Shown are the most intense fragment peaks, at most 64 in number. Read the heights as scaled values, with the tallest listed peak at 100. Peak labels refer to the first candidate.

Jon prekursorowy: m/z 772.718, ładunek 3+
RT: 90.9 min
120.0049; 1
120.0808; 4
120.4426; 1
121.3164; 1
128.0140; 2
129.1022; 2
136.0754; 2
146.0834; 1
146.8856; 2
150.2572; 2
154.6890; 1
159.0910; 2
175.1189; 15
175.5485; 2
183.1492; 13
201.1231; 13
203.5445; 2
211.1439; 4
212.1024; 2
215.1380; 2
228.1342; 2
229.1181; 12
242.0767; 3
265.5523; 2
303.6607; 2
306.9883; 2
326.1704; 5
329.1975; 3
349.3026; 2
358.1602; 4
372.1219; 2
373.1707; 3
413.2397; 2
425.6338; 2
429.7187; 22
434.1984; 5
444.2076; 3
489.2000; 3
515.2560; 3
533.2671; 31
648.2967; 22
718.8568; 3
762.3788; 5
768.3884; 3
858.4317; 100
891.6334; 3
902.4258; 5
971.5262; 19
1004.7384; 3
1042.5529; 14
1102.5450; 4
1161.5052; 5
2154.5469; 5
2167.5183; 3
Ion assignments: 858.4317 = y8; 533.2671 = y5; 429.7187 = y8++; 648.2967 = y6; 175.1189 = y1; 1042.5529 = y10; 201.1231 = a2; 183.1492 = internal LP-CO; 229.1181 = b2; 434.1984 = y4; 902.4258 = b8; 326.1704 = internal PLD; 1161.5052 = b11; 358.1602 = b3; 211.1439 = internal LP; 373.1707 = internal LGSD; 489.2000 = b4; 515.2560 = y5-H2O; 413.2397 = internal DIAL
Suggested sequence: VEEMATQLGSDIALPLDVGSDR, 99%
Modified residues: none; Molecular formula: C97H162N26O37S; Share of listed intensity explained: 74%; Bonds covered: 11 of 21; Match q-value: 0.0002; Protein: Enoyl-[acyl-carrier-protein] reductase [NADH] (THSYN_13045, A0A2K8U8C3); Taxon: Candidatus Thiodictyon; Observed mass: 2315.132 Da; Stretches of unproven order: V1-E2, A5-L8, G9-D11, A13-L14, P15-L16, G19-D21

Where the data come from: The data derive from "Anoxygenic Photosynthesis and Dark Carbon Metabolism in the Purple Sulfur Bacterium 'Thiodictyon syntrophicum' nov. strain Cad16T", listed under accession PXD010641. The sample material stems from Candidatus Thiodictyon syntrophicum str. Cad16. Sample conditions: strain: Cad16T; genome: GCA_002813775.1; material: cells from in situ dialysis bag culture; medium: autotrophic Pfennig's medium II; setting: Lake Cadagno chemocline, in situ. Digested with trypsin. The mass spectrometer used was Q Exactive, with HCD as the fragmentation method.